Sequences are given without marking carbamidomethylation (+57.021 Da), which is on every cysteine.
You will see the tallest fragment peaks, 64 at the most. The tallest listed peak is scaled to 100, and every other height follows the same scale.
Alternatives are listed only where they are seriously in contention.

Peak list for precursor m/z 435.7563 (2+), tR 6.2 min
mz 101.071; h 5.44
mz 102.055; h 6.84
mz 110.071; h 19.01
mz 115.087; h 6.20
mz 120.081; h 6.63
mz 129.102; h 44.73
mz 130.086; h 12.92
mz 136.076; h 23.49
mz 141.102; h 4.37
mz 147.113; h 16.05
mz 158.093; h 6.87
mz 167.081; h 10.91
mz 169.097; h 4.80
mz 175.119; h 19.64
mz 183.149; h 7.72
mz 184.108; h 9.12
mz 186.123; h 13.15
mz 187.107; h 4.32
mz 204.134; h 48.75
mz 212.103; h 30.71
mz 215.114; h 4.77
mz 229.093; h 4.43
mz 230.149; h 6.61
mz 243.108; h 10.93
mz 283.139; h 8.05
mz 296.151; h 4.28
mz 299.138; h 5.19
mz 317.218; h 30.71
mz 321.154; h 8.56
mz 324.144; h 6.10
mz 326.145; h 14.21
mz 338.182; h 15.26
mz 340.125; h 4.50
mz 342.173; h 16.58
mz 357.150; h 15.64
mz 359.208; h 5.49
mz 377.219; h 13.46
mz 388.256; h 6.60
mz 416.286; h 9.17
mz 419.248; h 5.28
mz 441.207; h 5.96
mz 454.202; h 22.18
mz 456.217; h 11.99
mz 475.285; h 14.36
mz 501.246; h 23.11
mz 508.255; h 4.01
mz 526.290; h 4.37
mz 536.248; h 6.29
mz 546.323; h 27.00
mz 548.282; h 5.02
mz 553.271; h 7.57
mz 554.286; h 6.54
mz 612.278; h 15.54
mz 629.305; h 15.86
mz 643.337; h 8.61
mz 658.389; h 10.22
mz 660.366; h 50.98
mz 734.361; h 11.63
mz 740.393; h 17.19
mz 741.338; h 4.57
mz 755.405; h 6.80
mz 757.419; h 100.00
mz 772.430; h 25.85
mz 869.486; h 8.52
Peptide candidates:
- LPNASALGK (prob. 99%)
PTMs: none | Molecular formula: C38H67N11O12 | Monoisotopic mass: 869.4971 Da
Explained peaks: 129.102 = y1-H2O, 130.086 = y1-NH3, 147.113 = y1, 183.149 = a2, 186.123 = y2-H2O, 187.107 = y2-NH3, 204.134 = y2, 283.139 = PNA internal, 317.218 = y3, 388.256 = y4, 441.207 = PNASA internal, 475.285 = y5, 546.323 = y6, 643.337 = y7-NH3, 660.366 = y7, 740.393 = y8-NH3, 757.419 = y8

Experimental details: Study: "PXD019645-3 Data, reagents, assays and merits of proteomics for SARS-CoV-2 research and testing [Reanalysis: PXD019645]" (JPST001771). Cell lysates digested, peptides fractionated into many fractions (possibly stable isotope labelled), analysed by LC-MS/MS on an Orbitrap Fusion Lumos; reanalysed with MaxQuant. Sample conditions: material: cells. Enzyme: trypsin. The measurements were made on Orbitrap Fusion Lumos.